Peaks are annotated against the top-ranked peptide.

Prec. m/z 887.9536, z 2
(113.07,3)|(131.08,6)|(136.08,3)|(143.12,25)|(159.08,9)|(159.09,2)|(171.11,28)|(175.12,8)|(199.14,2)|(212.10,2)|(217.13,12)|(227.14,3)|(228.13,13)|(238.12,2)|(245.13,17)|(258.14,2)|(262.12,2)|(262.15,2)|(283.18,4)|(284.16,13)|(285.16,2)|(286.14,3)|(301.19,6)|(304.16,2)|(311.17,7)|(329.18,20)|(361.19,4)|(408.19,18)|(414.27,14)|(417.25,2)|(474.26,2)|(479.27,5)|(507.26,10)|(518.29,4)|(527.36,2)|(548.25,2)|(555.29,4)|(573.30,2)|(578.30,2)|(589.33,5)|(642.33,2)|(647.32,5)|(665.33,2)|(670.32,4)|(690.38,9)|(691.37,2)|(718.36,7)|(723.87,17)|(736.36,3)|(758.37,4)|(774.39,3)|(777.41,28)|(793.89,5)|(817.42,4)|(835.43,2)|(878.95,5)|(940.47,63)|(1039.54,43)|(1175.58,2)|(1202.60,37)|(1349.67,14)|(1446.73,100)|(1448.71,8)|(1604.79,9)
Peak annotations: y1 = 175.12 | y2 = 304.16 | y3 = 417.25 | y4 = 518.29 | y5 = 589.33 | y6 = 690.38 | y7 = 777.41 | y8 = 940.47 | y9 = 1039.54 | y10 = 1202.60 | y11 = 1349.67 | y12 = 1446.73 | y12++ = 723.87 | y13++ = 774.39 | y14 = 1604.79 | b2 = 171.11 | b3 = 228.13 | b4 = 329.18 | b6 = 573.30 | b7 = 736.36 | b8 = 835.43 | y14-H2O++ = 793.89 | b4-H2O = 311.17 | b6-H2O = 555.29 | b7-H2O = 718.36 | b8-H2O = 817.42 | a2 = 143.12 | a4 = 301.19 | parent-H2O++ = 878.95 | internal-GT-CO = 131.08 | internal-GT = 159.08 | internal-PF-CO = 217.13 | internal-PF = 245.13 | internal-VGT = 258.14 | internal-PFY = 408.19 | internal-PFYV = 507.26 | internal-PFYVY = 670.32 | immonium Y = 136.08
Proposed sequence: AVGTPFYVYSTATLER
P(correct): 99%
Other candidates: nothing close
Chemical formula: C82H123N19O25; Cleavages seen: 14 of 15; Order taken from the database: A1-V2

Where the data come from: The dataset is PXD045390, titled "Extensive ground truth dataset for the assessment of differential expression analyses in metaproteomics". Proteins were digested with trypsin. Spectra from Orbitrap Exploris 480, fragmentation method HCD.